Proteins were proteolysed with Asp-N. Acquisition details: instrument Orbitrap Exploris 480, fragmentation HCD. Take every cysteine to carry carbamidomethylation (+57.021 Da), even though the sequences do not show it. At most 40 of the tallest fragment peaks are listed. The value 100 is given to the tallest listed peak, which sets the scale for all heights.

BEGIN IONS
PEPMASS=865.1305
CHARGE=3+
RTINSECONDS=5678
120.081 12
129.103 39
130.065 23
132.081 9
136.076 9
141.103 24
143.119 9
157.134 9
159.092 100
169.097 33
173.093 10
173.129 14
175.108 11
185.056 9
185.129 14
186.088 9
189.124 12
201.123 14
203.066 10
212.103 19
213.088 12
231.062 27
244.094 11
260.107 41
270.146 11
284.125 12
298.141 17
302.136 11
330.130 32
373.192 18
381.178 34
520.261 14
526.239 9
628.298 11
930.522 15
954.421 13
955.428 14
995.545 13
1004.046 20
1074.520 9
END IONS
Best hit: MQIFIKTLTGKTITAETEPAETVA, 60% or something unlisted, 40%
Ion assignments: F immonium 120.081, y2 189.124, b2 260.107, b3 373.192, b4 520.261, b17-H2O^2 930.522, b18^2 1004.046